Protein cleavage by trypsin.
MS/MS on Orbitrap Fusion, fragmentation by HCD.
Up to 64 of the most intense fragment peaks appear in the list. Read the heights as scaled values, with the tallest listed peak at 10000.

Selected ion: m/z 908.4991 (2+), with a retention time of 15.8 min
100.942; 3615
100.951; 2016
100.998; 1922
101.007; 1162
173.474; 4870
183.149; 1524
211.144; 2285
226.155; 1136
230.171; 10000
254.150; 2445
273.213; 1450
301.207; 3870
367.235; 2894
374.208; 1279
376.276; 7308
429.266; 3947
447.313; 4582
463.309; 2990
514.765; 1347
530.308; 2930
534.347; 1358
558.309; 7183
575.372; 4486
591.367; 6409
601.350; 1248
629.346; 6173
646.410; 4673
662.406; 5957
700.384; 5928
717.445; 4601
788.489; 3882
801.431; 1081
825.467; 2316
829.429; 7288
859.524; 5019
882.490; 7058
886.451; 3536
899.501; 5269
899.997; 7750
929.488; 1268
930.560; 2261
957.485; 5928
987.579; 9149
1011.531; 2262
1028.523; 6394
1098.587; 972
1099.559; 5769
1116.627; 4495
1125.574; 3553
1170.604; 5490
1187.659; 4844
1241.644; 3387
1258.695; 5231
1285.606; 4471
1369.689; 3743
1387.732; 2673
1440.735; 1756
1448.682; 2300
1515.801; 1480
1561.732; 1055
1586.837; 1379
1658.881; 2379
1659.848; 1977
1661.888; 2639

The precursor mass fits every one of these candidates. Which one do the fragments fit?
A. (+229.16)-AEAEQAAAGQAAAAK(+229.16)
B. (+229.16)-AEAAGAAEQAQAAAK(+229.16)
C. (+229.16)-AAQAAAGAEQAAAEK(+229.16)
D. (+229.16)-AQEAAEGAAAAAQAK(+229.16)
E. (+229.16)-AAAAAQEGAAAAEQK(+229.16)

The answer is (+229.16)-AQEAAEGAAAAAQAK(+229.16), option D.

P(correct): 0.99
Assigned peaks:
whole tag: 230.171
a1: 273.213
b1: 301.207
y1: 376.276
b2: 429.266
y2: 447.313
a3: 530.308
b3: 558.309
y3: 575.372
a4: 601.350
b4: 629.346
y4: 646.410
b5: 700.384
y5: 717.445
y6: 788.489
a6: 801.431
b6: 829.429
y7: 859.524
b7: 886.451
p-H2O++: 899.501
p-NH3++: 899.997
a8: 929.488
y8: 930.560
b8: 957.485
y9: 987.579
b9: 1028.523
b10: 1099.559
y10: 1116.627
b11: 1170.604
y11: 1187.659
b12: 1241.644
y12: 1258.695
b13: 1369.689
y13: 1387.732
b14: 1440.735
y14: 1515.801